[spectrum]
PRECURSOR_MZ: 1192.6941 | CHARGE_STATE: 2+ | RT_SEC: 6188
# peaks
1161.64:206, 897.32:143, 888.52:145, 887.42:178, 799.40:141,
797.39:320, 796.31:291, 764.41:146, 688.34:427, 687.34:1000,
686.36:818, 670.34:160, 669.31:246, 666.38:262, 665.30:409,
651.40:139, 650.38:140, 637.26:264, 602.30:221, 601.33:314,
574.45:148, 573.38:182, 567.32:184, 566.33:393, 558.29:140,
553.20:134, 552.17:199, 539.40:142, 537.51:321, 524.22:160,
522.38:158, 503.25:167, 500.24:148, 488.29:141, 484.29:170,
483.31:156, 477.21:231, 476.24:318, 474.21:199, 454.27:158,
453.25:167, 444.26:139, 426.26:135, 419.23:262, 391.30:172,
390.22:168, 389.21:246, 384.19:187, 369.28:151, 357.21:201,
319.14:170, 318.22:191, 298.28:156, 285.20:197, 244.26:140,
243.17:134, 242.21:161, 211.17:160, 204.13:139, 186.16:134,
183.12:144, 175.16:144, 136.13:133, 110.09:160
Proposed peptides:
  LPAHM[+15.9949]VPVVLLQLASLPLSANGK	0.90
PTMs: oxidation on M5
Elemental formula: C109H186N28O29S
Calculated monoisotopic mass: 2383.3661 Da
Measured neutral mass: 2383.374 Da
Order not fixed by the main ion series: L1-P2, A3-H4, P7-S15, P17-L18, G22-K23
Identified fragments: 204.13: y2 | 318.22: y3 | 389.21: y4 | 476.24: y5 | 686.36: y7 | 799.40: y8 | 211.17: b2 | 419.23: b4 | 566.33: b5 | 665.30: b6 | 186.16: y2-H2O | 669.31: y7-NH3 | 183.12: a2 | 391.30: a4 | 637.26: a6 | 110.09: immonium H | 567.32: b5 13C

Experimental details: Sample: Salmonella phage SPN3US. Experimental condition: material: cells; medium: M9CA medium with glucose. The proteins were cleaved with trypsin. For these measurements the instrument was Orbitrap Fusion Lumos. Expect fragment mass errors of up to 0.5 m/z.